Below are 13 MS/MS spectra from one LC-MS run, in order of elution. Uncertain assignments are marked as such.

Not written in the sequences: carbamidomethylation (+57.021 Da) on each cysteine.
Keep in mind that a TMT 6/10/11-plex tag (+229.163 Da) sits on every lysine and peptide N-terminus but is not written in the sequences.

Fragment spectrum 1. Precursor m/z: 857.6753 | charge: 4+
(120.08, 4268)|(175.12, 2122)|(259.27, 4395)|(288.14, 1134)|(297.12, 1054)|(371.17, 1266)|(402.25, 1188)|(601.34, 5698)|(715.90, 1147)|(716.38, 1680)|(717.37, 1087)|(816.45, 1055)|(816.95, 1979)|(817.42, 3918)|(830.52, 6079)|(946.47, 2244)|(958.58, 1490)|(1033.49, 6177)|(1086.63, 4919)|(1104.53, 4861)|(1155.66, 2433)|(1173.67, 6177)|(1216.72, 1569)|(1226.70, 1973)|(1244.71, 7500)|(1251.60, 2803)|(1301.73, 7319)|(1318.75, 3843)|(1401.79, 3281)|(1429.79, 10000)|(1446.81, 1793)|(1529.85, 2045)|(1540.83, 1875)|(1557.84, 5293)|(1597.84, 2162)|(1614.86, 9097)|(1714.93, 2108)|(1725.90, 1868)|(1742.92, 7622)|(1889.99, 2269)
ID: KQN[Deamidated]QQSAGQQGQFGTEFASETDAQQVR (good, 90%); else KQ[Deamidated]NQQSAGQQGQFGTEFASETDAQQVR (speculative, 5%)
Same sequence; the site is what is uncertain.
Mods: deamidation on N3 | Calculated mass: 3426.6806 Da | Precursor mass error: -2.5 ppm | Order not shown by the fragments: K1-N3, G14-E16, T21-D22, A23-Q24, Q25-V26
Ions assigned (top candidate): imm(F) 120.08 | y1 175.12 | int(GQQG) 371.17 | y3 402.25 | y5 601.34 | y7 817.42 | b3 830.52 | y8 946.47 | b4 958.58 | y9 1033.49 | b5 1086.63 | y10 1104.53 | b6-H2O 1155.66 | b6 1173.67 | a7 1216.72 | b7-H2O 1226.70 | b7 1244.71 | y11 1251.60 | b8 1301.73 | a9 1401.79 | b9 1429.79 | a10 1529.85 | b10-NH3 1540.83 | b10 1557.84 | b11-NH3 1597.84 | b11 1614.86 | a12 1714.93 | b12-NH3 1725.90 | b12 1742.92 | b13 1889.99

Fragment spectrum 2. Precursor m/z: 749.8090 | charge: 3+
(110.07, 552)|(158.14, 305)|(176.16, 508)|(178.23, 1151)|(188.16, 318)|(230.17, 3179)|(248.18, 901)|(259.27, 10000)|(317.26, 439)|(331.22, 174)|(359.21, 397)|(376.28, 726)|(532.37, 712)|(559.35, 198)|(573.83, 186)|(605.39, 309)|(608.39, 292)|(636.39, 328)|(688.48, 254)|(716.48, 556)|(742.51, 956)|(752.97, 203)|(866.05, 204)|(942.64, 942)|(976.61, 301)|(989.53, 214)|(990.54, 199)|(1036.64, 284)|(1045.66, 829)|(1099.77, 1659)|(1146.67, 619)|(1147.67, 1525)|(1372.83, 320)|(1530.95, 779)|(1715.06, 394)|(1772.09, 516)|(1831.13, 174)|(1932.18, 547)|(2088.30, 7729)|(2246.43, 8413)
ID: EKPAFDKPLGVK picked at isotope +2 (good, 90%)
Mods: only the fixed ones | Calculated mass: 2244.4017 Da | Order not shown by the fragments: P3-D6, P8-L9, G10-V11
Ions assigned: cleaved tag 230.17 | a1 331.22 | b1 359.21 | y1 376.28 | y3 532.37 | b6++ 573.83 | a2 688.48 | b2 716.48 | y5 742.51 | y6 1099.77 | b6 1146.67 | b6 isotope 1147.67

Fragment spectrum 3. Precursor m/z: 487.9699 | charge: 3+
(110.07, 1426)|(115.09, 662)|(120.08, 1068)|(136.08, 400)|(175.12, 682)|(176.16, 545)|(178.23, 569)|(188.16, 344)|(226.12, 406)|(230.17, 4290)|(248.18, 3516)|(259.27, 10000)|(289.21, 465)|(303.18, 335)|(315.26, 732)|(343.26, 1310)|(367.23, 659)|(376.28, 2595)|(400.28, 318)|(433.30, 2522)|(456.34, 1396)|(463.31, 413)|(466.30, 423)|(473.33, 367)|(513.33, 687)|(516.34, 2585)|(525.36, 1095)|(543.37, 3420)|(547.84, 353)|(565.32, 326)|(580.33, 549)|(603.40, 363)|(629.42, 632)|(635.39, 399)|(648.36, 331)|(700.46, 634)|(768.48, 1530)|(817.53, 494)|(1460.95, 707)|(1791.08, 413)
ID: LISPQIM[Oxidation]GK picked at isotope +1 (firm, 99%)
Mods: oxidation on M7 | Calculated mass: 1459.8838 Da | Order not shown by the fragments: P4-Q5
Ions assigned: cleaved tag 230.17 | a1 315.26 | b1 343.26 | y1 376.28 | y2 433.30 | b2 456.34 | y3-CH4SO 516.34 | b3-H2O 525.36 | b3 543.37 | y3 580.33 | y4-CH4SO 629.42 | b5 768.48

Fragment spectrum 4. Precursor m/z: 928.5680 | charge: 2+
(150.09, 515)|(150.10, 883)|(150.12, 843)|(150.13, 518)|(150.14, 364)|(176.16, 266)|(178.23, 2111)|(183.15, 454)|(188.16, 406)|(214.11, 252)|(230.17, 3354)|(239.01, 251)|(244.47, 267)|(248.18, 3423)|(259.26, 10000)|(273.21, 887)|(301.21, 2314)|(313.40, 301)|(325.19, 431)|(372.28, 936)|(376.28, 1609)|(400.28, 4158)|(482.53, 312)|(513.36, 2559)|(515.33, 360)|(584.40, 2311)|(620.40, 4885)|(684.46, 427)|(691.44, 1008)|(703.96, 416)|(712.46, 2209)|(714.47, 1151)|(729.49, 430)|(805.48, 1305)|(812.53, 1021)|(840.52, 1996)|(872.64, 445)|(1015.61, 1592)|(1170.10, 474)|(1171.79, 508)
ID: AVIAQQPINAPFK picked at isotope +1 (firm, 99%)
Mods: only the fixed ones | Calculated mass: 1854.1133 Da | Order not shown by the fragments: P7-I8, P11-F12
Ions assigned: cleaved tag 230.17 | a1 273.21 | b1 301.21 | int(PIN) 325.19 | a2 372.28 | y1 376.28 | b2 400.28 | b3 513.36 | b4 584.40 | y3 620.40 | a5 684.46 | y4 691.44 | b5 712.46 | y5 805.48 | a6 812.53 | b6 840.52 | y7 1015.61

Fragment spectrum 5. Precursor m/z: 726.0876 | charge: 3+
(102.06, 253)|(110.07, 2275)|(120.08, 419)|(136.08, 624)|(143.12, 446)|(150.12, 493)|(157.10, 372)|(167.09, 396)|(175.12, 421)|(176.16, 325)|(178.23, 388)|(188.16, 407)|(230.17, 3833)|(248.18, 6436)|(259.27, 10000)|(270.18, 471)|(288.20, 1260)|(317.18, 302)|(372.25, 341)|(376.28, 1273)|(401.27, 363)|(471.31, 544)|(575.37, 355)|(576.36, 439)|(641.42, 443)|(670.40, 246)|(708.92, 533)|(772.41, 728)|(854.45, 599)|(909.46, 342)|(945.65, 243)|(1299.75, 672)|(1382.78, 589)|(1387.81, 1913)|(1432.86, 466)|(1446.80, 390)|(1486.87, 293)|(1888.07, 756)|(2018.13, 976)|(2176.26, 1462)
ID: AAVLGISFKPNTDDIR picked at isotope +1 (fair, 65%)
Ions assigned: imm(F) 120.08 | y1 175.12 | cleaved tag 230.17 | y2 288.20 | b2 372.25 | b3 471.31 | b5 641.42 | b14 1888.07

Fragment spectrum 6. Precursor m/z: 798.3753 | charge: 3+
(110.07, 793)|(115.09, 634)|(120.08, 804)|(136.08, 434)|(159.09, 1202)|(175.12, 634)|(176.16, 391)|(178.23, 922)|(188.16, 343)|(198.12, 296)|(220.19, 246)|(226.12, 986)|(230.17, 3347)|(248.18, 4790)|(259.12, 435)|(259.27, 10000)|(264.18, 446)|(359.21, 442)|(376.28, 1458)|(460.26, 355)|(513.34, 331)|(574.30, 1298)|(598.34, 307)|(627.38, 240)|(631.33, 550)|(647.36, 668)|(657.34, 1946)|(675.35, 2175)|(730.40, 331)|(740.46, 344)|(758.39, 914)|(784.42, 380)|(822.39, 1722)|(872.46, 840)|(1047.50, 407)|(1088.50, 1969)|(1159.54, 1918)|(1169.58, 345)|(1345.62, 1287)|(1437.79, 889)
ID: ETNTM[Oxidation]PQWAGSCWYFLR picked at isotope +1 (firm, 99%)
Mods: oxidation on M5 | Calculated mass: 2391.0979 Da | Order not shown by the fragments: P6-Q7, G10-C12, Y14-L16
Ions assigned: imm(F) 120.08 | imm(Y) 136.08 | imm(W) 159.09 | y1 175.12 | cleaved tag 230.17 | b1 359.21 | b2 460.26 | b3 574.30 | y4 598.34 | a4 647.36 | b4-H2O 657.34 | b4 675.35 | b5-CH4SO 758.39 | y5 784.42 | b5 822.39 | b7 1047.50 | y8 1088.50 | y9 1159.54 | b8-CH4SO 1169.58 | y10 1345.62

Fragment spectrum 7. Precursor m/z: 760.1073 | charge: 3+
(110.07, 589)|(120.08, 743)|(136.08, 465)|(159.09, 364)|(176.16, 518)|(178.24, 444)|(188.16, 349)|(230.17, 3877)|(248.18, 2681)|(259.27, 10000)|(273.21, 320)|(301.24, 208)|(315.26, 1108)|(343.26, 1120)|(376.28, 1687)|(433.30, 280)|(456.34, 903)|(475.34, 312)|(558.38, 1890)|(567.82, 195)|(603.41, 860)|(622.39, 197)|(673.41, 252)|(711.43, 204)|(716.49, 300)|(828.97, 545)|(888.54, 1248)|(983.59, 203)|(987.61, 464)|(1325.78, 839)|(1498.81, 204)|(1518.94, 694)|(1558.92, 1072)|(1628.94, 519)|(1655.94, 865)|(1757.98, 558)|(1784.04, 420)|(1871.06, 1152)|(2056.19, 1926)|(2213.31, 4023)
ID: ILFIGDVVGSPGRDM[Oxidation]VK picked at isotope +1 (firm, 98%)
Mods: oxidation on M15 | Calculated mass: 2276.2968 Da | Order not shown by the fragments: G5-D6, V8-G9, S10-D14
Ions assigned: imm(F) 120.08 | cleaved tag 230.17 | a1 315.26 | b1 343.26 | y1 376.28 | b2 456.34 | y2 475.34 | y3-CH4SO 558.38 | y8++ 567.82 | b3 603.41 | y3 622.39 | y4-CH4SO 673.41 | b4 716.49 | b6 888.54 | y7-CH4SO 983.59 | b7 987.61 | y11-CH4SO 1325.78 | b14 1655.94 | y15-CH4SO 1757.98 | y16-CH4SO 1871.06

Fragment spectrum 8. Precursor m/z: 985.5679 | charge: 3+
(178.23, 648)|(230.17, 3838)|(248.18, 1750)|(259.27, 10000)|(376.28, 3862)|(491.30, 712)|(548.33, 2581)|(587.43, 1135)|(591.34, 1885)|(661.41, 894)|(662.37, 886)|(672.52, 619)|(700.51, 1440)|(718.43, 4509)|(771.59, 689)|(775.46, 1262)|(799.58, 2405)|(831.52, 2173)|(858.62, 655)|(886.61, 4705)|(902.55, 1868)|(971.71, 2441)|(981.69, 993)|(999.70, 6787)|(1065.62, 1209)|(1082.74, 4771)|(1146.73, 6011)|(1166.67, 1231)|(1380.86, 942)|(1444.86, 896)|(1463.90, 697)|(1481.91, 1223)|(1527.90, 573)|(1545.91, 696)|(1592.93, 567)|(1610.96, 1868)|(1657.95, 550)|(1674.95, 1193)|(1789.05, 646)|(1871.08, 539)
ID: KIVSLM[Oxidation]PSNTEITYALGLGDK picked at isotope +1 (firm, 99%)
Mods: oxidation on M6 | Calculated mass: 2952.6814 Da | Order not shown by the fragments: P7-N9
Ions assigned: cleaved tag 230.17 | y1 376.28 | y2 491.30 | y3 548.33 | b1 587.43 | y4 661.41 | a2 672.52 | b2 700.51 | y5 718.43 | a3 771.59 | b3 799.58 | y6 831.52 | a4 858.62 | b4 886.61 | y7 902.55 | a5 971.71 | b5-H2O 981.69 | b5 999.70 | y8 1065.62 | b6-CH4SO 1082.74 | b6 1146.73 | y9 1166.67 | b9-CH4SO 1380.86 | b9 1444.86 | b10-CH4SO 1481.91 | b10-H2O 1527.90 | b10 1545.91 | b11-CH4SO 1610.96 | b11 1674.95 | b13-H2O 1871.08

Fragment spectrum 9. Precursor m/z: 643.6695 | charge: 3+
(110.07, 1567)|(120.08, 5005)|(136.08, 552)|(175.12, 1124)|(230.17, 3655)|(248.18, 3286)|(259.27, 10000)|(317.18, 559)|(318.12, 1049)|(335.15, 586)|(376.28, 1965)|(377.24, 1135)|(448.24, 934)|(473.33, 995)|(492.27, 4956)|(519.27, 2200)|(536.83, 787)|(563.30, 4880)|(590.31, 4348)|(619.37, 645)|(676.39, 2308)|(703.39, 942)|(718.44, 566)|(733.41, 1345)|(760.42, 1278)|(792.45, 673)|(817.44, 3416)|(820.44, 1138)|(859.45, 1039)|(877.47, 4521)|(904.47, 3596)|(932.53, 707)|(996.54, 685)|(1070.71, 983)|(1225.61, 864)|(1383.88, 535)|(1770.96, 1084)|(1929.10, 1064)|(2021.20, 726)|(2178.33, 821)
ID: FN[Deamidated]AIGSGFSGGLAALCR picked at isotope +1 (good, 90%)
Mods: deamidation on N2 | Calculated mass: 1926.9825 Da | Order not shown by the fragments: none
Ions assigned: imm(F) 120.08 | y1 175.12 | cleaved tag 230.17 | y2-NH3 318.12 | y2 335.15 | b1 377.24 | y3 448.24 | b2 492.27 | y4 519.27 | b3 563.30 | y5 590.31 | b4 676.39 | y6 703.39 | b5 733.41 | y7 760.42 | a6 792.45 | y8 817.44 | b6 820.44 | b7-H2O 859.45 | b7 877.47 | y9 904.47 | b11 1225.61

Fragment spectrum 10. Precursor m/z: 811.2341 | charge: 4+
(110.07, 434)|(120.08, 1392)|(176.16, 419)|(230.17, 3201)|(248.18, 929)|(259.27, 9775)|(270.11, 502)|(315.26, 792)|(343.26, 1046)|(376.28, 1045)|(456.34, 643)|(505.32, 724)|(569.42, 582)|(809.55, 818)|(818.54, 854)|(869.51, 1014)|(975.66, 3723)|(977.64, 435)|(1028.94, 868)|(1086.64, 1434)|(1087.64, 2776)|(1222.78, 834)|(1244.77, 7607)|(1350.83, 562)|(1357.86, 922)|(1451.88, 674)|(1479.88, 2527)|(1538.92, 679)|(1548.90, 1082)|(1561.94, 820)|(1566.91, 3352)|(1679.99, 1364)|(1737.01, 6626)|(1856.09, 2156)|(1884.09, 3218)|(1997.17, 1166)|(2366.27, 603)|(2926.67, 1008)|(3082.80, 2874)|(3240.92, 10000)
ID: IILTRPAVEAGESLGFLPGDLKEK picked at isotope +1 (firm, 99%)
Mods: only the fixed ones | Calculated mass: 3239.9102 Da | Order not shown by the fragments: T4-E9, A10-G11, P18-D20, L21-K22
Ions assigned: imm(F) 120.08 | cleaved tag 230.17 | int(PGD) 270.11 | a1 315.26 | b1 343.26 | y1 376.28 | b2 456.34 | y2 505.32 | b3 569.42 | b5-NH3 809.55 | y4 975.66 | b7-NH3 977.64 | b9 1222.78 | y7 1244.77 | b11 1350.83 | y8 1357.86 | a12 1451.88 | b12 1479.88 | a13 1538.92 | b13-H2O 1548.90 | y10 1561.94 | b13 1566.91 | b14 1679.99 | b15 1737.01 | a16 1856.09 | b16 1884.09 | b17 1997.17 | precursor 3240.92

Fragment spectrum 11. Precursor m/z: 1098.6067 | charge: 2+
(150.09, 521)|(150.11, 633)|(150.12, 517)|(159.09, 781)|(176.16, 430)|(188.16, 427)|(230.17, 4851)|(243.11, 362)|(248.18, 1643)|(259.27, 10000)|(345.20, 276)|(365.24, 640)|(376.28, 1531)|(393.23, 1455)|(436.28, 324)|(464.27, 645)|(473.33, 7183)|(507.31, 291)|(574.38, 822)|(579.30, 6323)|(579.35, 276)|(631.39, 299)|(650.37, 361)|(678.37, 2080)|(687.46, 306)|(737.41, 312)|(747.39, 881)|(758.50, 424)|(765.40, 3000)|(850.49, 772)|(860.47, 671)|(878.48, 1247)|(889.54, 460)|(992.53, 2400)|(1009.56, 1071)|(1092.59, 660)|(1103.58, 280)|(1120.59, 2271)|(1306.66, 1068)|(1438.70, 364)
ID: YADVSLNQWMALTPK picked at isotope +1 (firm, 99%)
Mods: only the fixed ones | Calculated mass: 2194.1862 Da | Order not shown by the fragments: none
Ions assigned: imm(W) 159.09 | cleaved tag 230.17 | int(NQ) 243.11 | a1 365.24 | y1 376.28 | b1 393.23 | a2 436.28 | b2 464.27 | y2 473.33 | y3 574.38 | b3 579.30 | a4 650.37 | b4 678.37 | y4 687.46 | a5 737.41 | b5-H2O 747.39 | y5 758.50 | b5 765.40 | a6 850.49 | b6-H2O 860.47 | b6 878.48 | y6 889.54 | b7 992.53 | a8 1092.59 | b8 1120.59 | b9 1306.66

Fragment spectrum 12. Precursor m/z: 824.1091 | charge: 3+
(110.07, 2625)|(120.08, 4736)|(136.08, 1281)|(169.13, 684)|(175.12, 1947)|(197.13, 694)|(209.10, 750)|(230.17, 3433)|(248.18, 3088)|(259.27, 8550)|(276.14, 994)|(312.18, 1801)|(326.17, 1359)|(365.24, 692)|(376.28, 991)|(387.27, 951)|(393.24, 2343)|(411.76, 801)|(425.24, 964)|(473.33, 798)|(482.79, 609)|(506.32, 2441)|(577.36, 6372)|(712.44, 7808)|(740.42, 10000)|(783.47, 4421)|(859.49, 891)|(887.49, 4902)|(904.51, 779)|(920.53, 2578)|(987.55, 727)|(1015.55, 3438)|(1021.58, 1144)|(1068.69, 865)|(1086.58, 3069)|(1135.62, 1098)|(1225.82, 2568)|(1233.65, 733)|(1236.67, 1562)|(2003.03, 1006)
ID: YIAYFQAFTNTHAPVEVLR picked at isotope +1 (firm, 99%)
Mods: only the fixed ones | Calculated mass: 2468.3055 Da | Order not shown by the fragments: P14-E16, V17-L18
Ions assigned: imm(H) 110.07 | imm(F) 120.08 | imm(Y) 136.08 | int(PV-CO) 169.13 | y1 175.12 | int(PV) 197.13 | int(HA) 209.10 | cleaved tag 230.17 | int(FQ) 276.14 | int(PVE) 326.17 | a1 365.24 | y3 387.27 | b1 393.24 | int(PVEV) 425.24 | b2 506.32 | b3 577.36 | y6 712.44 | b4 740.42 | y7 783.47 | a5 859.49 | b5 887.49 | y8 920.53 | a6 987.55 | b6 1015.55 | y9 1021.58 | b7 1086.58 | y10 1135.62 | b8 1233.65 | y11 1236.67

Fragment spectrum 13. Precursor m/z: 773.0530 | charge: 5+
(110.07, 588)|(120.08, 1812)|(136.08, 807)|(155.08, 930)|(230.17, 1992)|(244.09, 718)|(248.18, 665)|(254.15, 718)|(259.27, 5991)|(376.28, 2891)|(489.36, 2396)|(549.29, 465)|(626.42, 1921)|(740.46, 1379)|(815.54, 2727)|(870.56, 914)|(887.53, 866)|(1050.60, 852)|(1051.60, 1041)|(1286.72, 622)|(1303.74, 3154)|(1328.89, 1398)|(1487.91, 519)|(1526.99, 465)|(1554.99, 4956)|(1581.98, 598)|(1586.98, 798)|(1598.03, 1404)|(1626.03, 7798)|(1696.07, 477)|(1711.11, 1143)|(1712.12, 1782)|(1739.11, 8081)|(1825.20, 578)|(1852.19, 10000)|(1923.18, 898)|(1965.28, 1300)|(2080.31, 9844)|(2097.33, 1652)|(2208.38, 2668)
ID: KLDGVKPEAILIDQFAEPGVYFNHLK picked at isotope +3 (good, 95%)
Mods: only the fixed ones | Calculated mass: 3857.2267 Da | Order not shown by the fragments: K1-D3, G4-K6, P7-E8, F15-E17, P18-V20
Ions assigned: imm(H) 110.07 | imm(F) 120.08 | imm(Y) 136.08 | int(PG) 155.08 | cleaved tag 230.17 | int(DQ) 244.09 | int(PGV) 254.15 | y1 376.28 | y2 489.36 | y3 626.42 | y4 740.46 | b3 815.54 | y5 887.53 | y6 1050.60 | y6 isotope 1051.60 | y9-NH3 1286.72 | y9 1303.74 | b6 1328.89 | a8 1526.99 | b8 1554.99 | a9 1598.03 | b9 1626.03 | a10 1711.11 | a10 isotope 1712.12 | b10 1739.11 | b11 1852.19 | b12 1965.28 | b13 2080.31 | b14 2208.38

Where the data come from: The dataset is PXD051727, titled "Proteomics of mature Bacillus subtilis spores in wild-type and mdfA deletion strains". The sample analysed here came from Bacillus subtilis PY79. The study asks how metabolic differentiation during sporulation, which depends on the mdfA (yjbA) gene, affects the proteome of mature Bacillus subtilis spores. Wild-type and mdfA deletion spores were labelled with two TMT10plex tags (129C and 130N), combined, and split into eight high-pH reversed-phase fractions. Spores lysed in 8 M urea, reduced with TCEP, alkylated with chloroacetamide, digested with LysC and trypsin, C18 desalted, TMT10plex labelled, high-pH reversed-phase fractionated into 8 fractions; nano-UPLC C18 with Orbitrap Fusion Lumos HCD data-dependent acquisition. Sample conditions: strain: PY79; material: mature spores; extract: high pH reversed-phase peptide fraction; fraction: 7. Digestion protease: trypsin.